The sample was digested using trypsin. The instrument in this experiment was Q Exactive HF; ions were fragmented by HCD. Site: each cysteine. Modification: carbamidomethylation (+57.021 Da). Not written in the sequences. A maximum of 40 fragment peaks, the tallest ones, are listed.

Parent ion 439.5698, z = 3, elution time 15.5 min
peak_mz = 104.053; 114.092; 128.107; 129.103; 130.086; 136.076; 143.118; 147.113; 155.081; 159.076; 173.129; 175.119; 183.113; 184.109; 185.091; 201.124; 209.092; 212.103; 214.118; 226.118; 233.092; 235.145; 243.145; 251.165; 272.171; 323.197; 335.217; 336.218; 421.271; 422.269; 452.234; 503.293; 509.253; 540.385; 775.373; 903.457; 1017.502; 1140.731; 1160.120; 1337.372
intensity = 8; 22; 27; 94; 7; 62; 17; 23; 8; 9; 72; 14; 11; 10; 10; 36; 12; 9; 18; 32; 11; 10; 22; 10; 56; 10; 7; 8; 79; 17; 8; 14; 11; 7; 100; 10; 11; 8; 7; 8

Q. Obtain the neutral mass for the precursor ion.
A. It is 1315.688 Da, since (m/z − 1.00728) × 3 gives that value.

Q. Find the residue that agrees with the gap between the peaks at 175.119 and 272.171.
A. Here the gap is 97.052, a match for proline (P) with its residue mass of 97.053.

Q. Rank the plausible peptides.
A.
* VTVNKPNYEPR: 0.99

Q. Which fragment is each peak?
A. {"Imm-Y": 136.076, "a2": 173.129, "y1": 175.119, "b2-H2O": 183.113, "int(PN-CO)": 184.109, "b2": 201.124, "int(PN)": 212.103, "int(VN)": 214.118, "int(NK)": 243.145, "y2": 272.171, "y7^2+": 452.234, "y8^2+": 509.253, "y6": 775.373, "y7": 903.457, "y8": 1017.502}

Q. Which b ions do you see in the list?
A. b2.

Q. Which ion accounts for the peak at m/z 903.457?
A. m/z 903.457 represents y7, namely the last 7 residues (KPNYEPR), charge 1+.

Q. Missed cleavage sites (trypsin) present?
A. No site was missed.